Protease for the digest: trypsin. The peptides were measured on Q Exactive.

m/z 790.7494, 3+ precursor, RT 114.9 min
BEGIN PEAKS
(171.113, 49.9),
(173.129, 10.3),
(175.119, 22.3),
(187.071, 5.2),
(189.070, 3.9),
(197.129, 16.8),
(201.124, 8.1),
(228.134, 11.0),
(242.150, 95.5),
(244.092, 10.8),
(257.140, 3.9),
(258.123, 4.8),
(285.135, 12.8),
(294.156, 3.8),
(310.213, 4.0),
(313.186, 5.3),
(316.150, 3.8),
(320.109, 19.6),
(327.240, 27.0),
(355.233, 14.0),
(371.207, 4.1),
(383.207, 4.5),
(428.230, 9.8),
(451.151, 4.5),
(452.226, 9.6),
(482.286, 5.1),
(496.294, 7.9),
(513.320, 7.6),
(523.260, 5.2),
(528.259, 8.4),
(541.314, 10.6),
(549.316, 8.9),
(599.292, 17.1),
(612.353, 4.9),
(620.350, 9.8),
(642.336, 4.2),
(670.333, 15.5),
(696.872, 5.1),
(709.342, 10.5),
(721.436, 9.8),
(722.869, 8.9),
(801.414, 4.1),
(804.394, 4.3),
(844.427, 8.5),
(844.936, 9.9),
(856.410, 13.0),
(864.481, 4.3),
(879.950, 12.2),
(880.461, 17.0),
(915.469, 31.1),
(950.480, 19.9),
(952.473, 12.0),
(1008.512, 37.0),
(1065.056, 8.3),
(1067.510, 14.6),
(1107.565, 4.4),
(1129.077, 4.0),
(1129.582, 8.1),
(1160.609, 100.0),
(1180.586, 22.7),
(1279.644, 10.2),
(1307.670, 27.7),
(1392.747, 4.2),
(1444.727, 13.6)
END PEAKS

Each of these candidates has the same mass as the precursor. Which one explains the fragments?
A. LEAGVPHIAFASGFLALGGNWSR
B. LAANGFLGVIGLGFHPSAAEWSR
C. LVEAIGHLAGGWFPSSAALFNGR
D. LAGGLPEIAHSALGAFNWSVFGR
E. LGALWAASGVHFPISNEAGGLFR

Answer E: LGALWAASGVHFPISNEAGGLFR.

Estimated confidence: high
Ion assignments: 171.113 b2, 173.129 internal IS-CO, 175.119 y1, 201.124 internal IS, 228.134 internal GGL, 242.150 b3, 244.092 internal NE, 257.140 internal HF-CO, 258.123 internal WA, 285.135 internal HF, 294.156 internal GVH, 327.240 a4, 355.233 b4, 371.207 internal ALW, 428.230 internal GALW, 513.320 a5, 541.314 b5, 549.316 y5, 612.353 b6, 620.350 y6, 722.869 y13 2+, 844.427 y16 2+, 844.936 y16 2+ isotope, 879.950 y17 2+, 915.469 y18 2+, 950.480 y9, 1008.512 y19 2+, 1065.056 y20 2+, 1129.077 y22 2+, 1129.582 y22 2+ isotope, 1160.609 y11, 1307.670 b13, 1444.727 y13